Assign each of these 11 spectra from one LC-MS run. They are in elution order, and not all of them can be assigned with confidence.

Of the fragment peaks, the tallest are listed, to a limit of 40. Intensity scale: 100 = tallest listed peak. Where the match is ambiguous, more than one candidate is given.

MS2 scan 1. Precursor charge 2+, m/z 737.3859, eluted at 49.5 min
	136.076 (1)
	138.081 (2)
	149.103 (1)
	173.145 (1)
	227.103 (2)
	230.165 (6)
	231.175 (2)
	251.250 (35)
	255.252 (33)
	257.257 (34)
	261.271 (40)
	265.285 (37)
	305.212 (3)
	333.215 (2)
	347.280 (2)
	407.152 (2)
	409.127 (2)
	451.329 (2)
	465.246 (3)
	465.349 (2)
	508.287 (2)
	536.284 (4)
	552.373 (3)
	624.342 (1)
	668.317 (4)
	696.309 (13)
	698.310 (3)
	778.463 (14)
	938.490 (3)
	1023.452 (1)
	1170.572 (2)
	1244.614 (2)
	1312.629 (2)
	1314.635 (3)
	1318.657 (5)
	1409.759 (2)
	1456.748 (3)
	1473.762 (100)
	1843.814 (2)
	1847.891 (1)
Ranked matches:
- [TMTpro]-C[Carbamidomethyl]AC[Carbamidomethyl]PETK[TMTpro] (70%)
Marked peaks: 552.373 [y2]; 778.463 [y4]; 938.490 [y5]; 465.246 [b1]; 536.284 [b2]; 696.309 [b3]; 1023.452 [b6]; 508.287 [a2]; 668.317 [a3]; 1473.762 [parent]; 305.212 [tag ion]

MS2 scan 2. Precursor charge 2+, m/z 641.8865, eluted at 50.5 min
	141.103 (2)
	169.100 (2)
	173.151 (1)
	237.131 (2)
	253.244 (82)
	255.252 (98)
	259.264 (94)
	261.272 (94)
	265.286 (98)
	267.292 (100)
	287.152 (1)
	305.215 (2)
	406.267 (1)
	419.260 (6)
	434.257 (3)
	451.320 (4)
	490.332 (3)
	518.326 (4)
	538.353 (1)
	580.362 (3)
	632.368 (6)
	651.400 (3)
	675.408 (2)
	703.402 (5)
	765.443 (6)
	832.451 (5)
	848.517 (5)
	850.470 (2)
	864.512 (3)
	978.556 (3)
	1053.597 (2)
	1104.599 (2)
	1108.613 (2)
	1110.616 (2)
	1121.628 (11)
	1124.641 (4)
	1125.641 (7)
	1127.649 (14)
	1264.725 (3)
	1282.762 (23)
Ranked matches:
- [TMTpro]-EPAAASK[TMTpro] picked at isotope +1 (30%)
- [TMTpro]-GGVGEQK[TMTpro] (5%)
More than one sequence is compatible with the scan.
Marked peaks under the best match: 451.320 [y1]; 538.353 [y2]; 848.517 [y6]; 434.257 [b1]; 406.267 [a1]; 305.215 [tag ion]

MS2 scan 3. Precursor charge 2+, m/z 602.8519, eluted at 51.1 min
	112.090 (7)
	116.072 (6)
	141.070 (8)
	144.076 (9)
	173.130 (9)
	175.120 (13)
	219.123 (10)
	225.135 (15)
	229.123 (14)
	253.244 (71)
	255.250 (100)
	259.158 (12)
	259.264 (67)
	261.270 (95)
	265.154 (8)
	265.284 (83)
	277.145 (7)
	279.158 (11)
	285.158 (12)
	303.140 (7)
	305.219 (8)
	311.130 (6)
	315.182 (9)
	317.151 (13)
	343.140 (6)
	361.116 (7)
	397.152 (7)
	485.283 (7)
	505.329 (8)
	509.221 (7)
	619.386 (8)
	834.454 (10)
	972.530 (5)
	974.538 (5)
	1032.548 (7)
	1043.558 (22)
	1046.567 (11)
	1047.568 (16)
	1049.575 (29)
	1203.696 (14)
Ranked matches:
- [TMTpro]-TVNTNVPR (65%)
Marked peaks: 175.120 [y1]; 485.283 [y4]; 505.329 [b2]; 834.454 [b5]; 285.158 [y5-NH3^2]

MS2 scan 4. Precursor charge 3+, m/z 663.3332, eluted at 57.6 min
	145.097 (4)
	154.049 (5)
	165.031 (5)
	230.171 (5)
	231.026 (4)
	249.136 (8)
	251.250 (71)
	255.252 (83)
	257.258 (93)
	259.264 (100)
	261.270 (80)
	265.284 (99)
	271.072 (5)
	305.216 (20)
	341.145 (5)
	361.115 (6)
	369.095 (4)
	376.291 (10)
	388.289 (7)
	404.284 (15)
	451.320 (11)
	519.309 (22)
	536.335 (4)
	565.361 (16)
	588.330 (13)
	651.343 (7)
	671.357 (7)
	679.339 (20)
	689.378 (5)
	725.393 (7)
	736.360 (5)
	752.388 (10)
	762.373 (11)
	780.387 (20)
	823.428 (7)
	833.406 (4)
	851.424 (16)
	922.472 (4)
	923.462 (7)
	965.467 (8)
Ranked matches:
- [TMTpro]-VDC[Carbamidomethyl]TANT[Dehydrated]NTC[Carbamidomethyl]NK[TMTpro] (55%)
- [TMTpro]-VDC[Carbamidomethyl]TANTNT[Dehydrated]C[Carbamidomethyl]NK[TMTpro] (35%)
Too few site-determining ions to place the modification firmly.
Marked peaks under the best match: 451.320 [y1]; 565.361 [y2]; 725.393 [y3]; 404.284 [b1]; 519.309 [b2]; 679.339 [b3]; 780.387 [b4]; 851.424 [b5]; 965.467 [b6]; 922.472 [y5-H2O]; 923.462 [y5-NH3]; 762.373 [b4-H2O]; 833.406 [b5-H2O]; 376.291 [a1]; 651.343 [a3]; 752.388 [a4]; 823.428 [a5]; 305.216 [tag ion]

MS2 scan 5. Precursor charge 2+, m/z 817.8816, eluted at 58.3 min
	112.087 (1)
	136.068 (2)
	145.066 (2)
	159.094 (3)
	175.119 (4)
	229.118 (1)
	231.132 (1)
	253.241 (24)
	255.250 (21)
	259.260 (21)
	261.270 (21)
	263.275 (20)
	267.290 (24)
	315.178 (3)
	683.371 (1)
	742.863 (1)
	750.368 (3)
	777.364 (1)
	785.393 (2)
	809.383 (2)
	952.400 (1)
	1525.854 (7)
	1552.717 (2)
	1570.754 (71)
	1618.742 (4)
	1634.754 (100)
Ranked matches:
- [TMTpro]-SQYGWSGNM[Oxidation]ER (50%)
Marked peaks: 175.119 [y1]; 952.400 [y8]; 683.371 [b3]; 809.383 [parent-NH3^2]; 1634.754 [parent]; 112.087 [imm(R-NH3)]; 159.094 [imm(W)]

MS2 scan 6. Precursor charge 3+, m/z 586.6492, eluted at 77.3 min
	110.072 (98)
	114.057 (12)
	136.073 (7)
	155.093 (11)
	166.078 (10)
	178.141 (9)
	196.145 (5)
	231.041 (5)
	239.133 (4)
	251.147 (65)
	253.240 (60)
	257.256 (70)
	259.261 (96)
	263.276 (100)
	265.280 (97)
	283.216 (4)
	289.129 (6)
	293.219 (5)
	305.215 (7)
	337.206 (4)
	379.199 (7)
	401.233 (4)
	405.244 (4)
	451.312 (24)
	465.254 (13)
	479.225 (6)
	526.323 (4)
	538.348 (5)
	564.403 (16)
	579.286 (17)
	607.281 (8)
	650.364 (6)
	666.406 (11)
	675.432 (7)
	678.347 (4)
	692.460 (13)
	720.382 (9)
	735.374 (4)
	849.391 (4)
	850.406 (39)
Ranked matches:
- [TMTpro]-C[Carbamidomethyl]NVGDIEGASK[TMTpro] (90%)
Error: -1.0 ppm; Explained intensity: 15%
Marked peaks: 451.312 [y1]; 538.348 [y2]; 666.406 [y4]; 465.254 [b1]; 579.286 [b2]; 678.347 [b3]; 735.374 [b4]; 850.406 [b5]; 650.364 [a3]; 305.215 [tag ion]

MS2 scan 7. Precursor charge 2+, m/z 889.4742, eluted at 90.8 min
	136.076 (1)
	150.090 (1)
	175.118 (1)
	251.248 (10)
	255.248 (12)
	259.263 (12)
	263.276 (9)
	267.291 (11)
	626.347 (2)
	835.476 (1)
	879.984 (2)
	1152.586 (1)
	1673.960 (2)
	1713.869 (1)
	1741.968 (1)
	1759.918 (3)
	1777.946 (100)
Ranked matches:
- [TMTpro]-SAYPLQPEDANLR (60%)
Marked peaks: 175.118 [y1]; 1152.586 [y10]; 626.347 [b3]; 1777.946 [parent]; 136.076 [imm(Y)]

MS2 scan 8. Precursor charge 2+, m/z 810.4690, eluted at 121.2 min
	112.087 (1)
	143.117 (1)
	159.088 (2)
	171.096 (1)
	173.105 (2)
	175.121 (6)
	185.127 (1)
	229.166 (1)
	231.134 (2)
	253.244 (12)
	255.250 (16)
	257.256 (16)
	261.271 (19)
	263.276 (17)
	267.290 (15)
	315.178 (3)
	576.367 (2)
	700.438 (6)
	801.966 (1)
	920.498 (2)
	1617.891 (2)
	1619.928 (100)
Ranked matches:
- [TMTpro]-SLATAGDGLIELR (80%)
Marked peaks: 175.121 [y1]; 700.438 [y6]; 576.367 [b3]; 920.498 [b7]; 801.966 [parent-NH3^2]; 1619.928 [parent]; 112.087 [imm(R-NH3)]

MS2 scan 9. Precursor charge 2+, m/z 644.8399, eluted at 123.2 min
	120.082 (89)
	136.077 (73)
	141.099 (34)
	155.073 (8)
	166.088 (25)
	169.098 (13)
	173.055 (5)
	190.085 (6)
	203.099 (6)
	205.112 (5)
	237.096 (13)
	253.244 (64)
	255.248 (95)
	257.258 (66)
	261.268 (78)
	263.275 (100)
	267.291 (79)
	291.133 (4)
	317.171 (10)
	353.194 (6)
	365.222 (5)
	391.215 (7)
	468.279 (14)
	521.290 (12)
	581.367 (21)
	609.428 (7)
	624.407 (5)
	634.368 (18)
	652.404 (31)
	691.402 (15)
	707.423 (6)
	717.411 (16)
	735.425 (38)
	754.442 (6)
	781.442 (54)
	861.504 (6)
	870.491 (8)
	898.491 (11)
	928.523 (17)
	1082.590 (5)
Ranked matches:
- [TMTpro]-TDITYPAGF (70%)
Marked peaks: 166.088 [y1]; 521.290 [b2]; 634.368 [b3]; 735.425 [b4]; 898.491 [b5]; 717.411 [b4-H2O]; 870.491 [a5]; 120.082 [imm(F)]; 136.077 [imm(Y)]

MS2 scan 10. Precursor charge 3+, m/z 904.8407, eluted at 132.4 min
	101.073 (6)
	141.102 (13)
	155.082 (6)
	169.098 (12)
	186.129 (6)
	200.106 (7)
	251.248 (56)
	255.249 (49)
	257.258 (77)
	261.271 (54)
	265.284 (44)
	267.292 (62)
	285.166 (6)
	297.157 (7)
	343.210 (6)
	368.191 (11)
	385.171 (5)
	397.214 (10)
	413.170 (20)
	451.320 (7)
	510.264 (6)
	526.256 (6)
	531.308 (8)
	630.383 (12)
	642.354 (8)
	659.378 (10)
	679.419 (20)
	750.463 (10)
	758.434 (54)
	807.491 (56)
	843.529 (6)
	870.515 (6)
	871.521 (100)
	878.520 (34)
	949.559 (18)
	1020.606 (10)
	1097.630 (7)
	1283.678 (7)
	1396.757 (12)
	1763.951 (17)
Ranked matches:
- [TMTpro]-PEVQLPEGELPAQAAAGADLK[TMTpro] (99%)
Error: +0.4 ppm; Explained intensity: 49%
Marked peaks: 451.320 [y1]; 679.419 [y3]; 750.463 [y4]; 807.491 [y5]; 878.520 [y6]; 949.559 [y7]; 1020.606 [y8]; 531.308 [b2]; 630.383 [b3]; 758.434 [b4]; 871.521 [b5]; 1097.630 [b7]; 1283.678 [b9]; 1396.757 [b10]; 1763.951 [b14]; 843.529 [a5]; 141.102 [int PA-CO]; 169.098 [int PA]; 297.157 [int PAQ]; 368.191 [int PAQA]; 510.264 [int PAQAAA]

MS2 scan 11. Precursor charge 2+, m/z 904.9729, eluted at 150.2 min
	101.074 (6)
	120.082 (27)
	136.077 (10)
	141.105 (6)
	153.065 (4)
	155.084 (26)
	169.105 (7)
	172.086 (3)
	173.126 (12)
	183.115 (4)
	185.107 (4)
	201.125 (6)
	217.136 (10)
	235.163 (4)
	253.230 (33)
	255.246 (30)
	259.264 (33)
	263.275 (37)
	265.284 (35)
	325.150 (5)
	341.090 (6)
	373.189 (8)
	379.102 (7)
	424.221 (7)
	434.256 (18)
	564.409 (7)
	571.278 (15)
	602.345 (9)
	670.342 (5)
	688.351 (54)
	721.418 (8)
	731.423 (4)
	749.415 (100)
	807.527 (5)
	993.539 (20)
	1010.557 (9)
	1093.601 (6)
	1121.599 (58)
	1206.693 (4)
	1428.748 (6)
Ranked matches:
- [TMTpro]-EPAFPFQPGSTVEV (85%)
Error: -0.3 ppm; Explained intensity: 48%
Marked peaks: 688.351 [y7]; 434.256 [b1]; 602.345 [b3]; 749.415 [b4]; 993.539 [b6]; 1121.599 [b7]; 670.342 [y7-H2O]; 721.418 [a4]; 1093.601 [a7]; 201.125 [int TV]; 373.189 [int PFQ]; 120.082 [imm(F)]

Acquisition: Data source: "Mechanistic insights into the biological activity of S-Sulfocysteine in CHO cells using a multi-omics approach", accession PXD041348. Sample organism: Cricetulus griseus. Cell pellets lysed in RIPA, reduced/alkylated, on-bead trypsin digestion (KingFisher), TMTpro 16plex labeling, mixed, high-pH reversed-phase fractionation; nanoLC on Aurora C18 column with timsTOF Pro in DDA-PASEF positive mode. Protein cleavage by trypsin. The instrument was timsTOF Pro.